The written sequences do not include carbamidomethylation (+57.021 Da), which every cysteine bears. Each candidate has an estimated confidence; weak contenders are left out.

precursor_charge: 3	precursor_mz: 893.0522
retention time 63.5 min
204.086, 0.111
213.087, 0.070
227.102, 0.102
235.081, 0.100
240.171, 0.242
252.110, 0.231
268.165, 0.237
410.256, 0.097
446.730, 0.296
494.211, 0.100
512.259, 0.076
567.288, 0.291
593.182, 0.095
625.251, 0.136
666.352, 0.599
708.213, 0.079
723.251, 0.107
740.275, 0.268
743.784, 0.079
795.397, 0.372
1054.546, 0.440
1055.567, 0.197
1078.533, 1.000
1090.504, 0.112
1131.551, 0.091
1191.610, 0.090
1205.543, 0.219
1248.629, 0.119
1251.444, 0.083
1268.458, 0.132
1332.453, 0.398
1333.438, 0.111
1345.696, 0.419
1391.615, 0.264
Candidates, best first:
1. NHNQMDSM(+15.99)DQDPGIWPEVGYATR (0.99)
Modified residues: oxidation on M8
Formula: C112H165N33O40S2
Error: +0.5 ppm
Cleavages seen: 12 of 22
Protein: Maltase (DPMN_083432, A0A9D3Y8W0)
Position in protein: 749-771
Organism: Dreissena polymorpha
Order not fixed by the main ion series: N1-H2, N3-Q4, S7-D11, G19-R23
Assigned peaks:
m/z 567.288: y5
m/z 666.352: y6
m/z 795.397: y7
m/z 446.730: y8(2+)
m/z 1078.533: y9
m/z 1191.610: y10
m/z 1248.629: y11
m/z 1345.696: y12
m/z 252.110: b2
m/z 494.211: b4
m/z 625.251: b5
m/z 740.275: b6
m/z 1332.453: b11
m/z 235.081: b2-17
m/z 723.251: b6-17
m/z 1268.458: b11-64
m/z 213.087: internal DP
m/z 227.102: internal PE
m/z 268.165: internal PGI

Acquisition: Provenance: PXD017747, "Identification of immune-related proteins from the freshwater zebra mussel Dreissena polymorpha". The sample is from Dreissena polymorpha. The proteins were cleaved with trypsin. MS instrument: Q Exactive HF.